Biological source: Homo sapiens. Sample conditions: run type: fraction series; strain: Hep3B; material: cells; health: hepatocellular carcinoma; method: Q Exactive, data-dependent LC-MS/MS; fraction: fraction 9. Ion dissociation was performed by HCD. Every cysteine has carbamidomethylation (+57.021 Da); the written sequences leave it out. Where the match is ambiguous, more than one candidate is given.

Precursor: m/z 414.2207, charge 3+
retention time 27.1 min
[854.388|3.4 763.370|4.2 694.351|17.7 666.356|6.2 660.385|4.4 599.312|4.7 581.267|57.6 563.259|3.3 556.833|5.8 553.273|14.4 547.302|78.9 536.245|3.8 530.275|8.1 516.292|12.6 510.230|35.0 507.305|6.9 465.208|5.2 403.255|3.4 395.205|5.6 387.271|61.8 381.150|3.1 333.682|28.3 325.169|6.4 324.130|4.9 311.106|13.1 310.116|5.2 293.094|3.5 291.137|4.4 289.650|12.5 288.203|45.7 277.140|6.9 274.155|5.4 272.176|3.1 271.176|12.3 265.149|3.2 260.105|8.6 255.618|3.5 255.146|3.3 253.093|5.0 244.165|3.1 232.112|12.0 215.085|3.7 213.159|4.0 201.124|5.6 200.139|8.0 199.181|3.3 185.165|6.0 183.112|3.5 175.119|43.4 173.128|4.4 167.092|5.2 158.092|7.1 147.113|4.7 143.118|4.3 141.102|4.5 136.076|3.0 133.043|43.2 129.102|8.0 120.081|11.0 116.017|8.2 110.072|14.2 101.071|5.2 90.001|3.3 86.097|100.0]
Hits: {"QVLHSQ[+0.9840]CVLR": "high", "Q[+0.9840]VLHSQCVLR": "very low"}
Modified residues: deamidation on Q6; Chemical formula: C52H89N17O16S; Taxon: Homo sapiens; Precursor neutral mass: 1239.640 Da; Residues whose order the peaks leave open: Q1-H4, S5-Q6
Peak identities (top candidate): [(175.119, "y_1"), (288.203, "y_2"), (387.271, "y_3"), (547.302, "y_4"), (274.155, "y_4(2+)"), (763.370, "y_6"), (694.351, "b_6"), (854.388, "b_7"), (158.092, "y_1-17"), (271.176, "y_2-17"), (530.275, "y_4-17"), (101.071, "a_1"), (200.139, "a_2"), (666.356, "a_6"), (185.165, "internal-VL-28"), (213.159, "internal-VL"), (232.112, "internal-CV-28"), (260.105, "internal-CV"), (86.097, "imm(L/I)"), (110.072, "imm(H)"), (133.043, "imm(C(cam))")]